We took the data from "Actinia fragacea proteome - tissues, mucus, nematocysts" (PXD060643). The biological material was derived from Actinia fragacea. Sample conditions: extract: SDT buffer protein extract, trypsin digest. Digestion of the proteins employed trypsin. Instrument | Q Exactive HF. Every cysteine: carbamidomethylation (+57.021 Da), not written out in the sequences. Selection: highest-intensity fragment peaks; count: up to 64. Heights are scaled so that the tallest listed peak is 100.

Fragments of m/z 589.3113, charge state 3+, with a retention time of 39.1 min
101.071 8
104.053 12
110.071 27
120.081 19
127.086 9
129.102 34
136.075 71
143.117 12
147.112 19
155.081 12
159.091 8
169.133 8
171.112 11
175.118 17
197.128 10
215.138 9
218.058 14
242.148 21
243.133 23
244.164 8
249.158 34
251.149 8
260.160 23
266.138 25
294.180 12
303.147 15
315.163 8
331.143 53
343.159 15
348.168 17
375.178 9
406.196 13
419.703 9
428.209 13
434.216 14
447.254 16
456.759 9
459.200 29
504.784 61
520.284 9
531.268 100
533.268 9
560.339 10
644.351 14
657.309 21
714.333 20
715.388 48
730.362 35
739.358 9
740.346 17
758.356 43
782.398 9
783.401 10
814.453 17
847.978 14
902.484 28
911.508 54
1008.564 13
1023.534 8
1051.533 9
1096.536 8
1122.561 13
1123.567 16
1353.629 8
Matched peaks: y1 = 175.118 | y4 = 434.216 | y5 = 531.268 | y5²⁺ = 266.138 | y6 = 644.351 | y7 = 715.388 | y8 = 814.453 | y9 = 911.508 | y10 = 1008.564 | y10²⁺ = 504.784 | b3 = 375.178 | b6 = 657.309 | b7 = 758.356 | b8²⁺ = 428.209 | b10 = 1051.533 | b11 = 1122.561 | b7-H2O = 740.346 | a7 = 730.362 | a10 = 1023.534 | PPV internal = 294.180 | imm(Q) = 101.071 | imm(M) = 104.053 | b11 13C = 1123.567
Top candidate: MSRPGQTPPVALPGMAR
Reliability: 99%
Molecular formula: C75H128N24O21S2; Calculated mass: 1764.9127 Da; Precursor error: -0.4 ppm; Bond coverage: 10 of 16; Termini: one end was not made by the enzyme; Order not fixed by the main ion series: M1-R3, P4-Q6, G14-A16